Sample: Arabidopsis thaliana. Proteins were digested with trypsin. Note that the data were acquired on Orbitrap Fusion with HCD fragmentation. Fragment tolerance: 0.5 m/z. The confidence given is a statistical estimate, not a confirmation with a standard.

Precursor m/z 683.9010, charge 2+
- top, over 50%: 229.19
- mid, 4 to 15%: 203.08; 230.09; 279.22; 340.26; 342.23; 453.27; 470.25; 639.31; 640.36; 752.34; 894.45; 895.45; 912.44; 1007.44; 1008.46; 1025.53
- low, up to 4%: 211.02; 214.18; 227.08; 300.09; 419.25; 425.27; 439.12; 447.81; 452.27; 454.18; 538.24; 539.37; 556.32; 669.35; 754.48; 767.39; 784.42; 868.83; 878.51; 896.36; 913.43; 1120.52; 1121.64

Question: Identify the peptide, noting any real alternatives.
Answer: QIIDLGNTGLLPL (confidence 0.98)

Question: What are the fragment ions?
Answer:
214.18,a2+
229.19,y2+
342.23,y3+
452.27,b4-H2O+
453.27,b4-NH3+
470.25,b4+
640.36,b6+
754.48,b7+
767.39,y8-NH3+
784.42,y8+
894.45,b9-H2O+
895.45,b9-NH3+
896.36,b9-NH3+ 13C
912.44,b9+
913.43,b9+ 13C
1008.46,b10-NH3+
1025.53,b10+